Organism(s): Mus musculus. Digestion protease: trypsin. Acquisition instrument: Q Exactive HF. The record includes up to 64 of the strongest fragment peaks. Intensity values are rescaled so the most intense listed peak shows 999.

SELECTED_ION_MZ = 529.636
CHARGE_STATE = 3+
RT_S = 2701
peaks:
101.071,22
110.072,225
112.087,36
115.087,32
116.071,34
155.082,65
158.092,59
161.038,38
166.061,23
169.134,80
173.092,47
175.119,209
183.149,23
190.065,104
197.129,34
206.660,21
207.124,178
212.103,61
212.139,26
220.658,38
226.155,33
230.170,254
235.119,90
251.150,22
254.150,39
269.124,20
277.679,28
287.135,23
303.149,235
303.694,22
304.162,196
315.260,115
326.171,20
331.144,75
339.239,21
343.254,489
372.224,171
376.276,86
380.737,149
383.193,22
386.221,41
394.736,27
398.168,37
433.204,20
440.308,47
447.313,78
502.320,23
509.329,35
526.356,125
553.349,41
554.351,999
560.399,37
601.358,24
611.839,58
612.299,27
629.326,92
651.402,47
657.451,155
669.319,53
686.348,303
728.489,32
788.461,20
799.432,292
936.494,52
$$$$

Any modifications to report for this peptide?
Yes. Present: a TMT 6/10/11-plex tag on the N-terminus.

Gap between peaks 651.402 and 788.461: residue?
That is a gap of 137.059, so it matches histidine (H) (residue mass 137.059).

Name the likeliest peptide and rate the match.
[TMT6plex]-LPNPHLGPVEER (confident, 99%)

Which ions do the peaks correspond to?
110.072 H immonium, 112.087 R-NH3 immonium, 155.082 int(GP), 158.092 y1-NH3, 169.134 int(PV-CO), 175.119 y1, 197.129 int(PV), 207.124 int(PH-CO), 212.103 int(PN), 230.170 whole tag, 235.119 int(PH), 251.150 int(HL), 254.150 int(GPV), 287.135 y2-NH3, 304.162 y2, 315.260 a1, 326.171 int(PVE), 343.254 b1, 383.193 int(GPVE), 386.221 b5-NH3++, 394.736 b5++, 433.204 y3, 440.308 b2, 526.356 a3, 554.351 b3, 612.299 y5-NH3, 629.326 y5, 651.402 b4, 669.319 y6-NH3, 686.348 y6, 788.461 b5, 799.432 y7, 936.494 y8

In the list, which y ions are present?
y1, y2, y3, y5, y6, y7 and y8.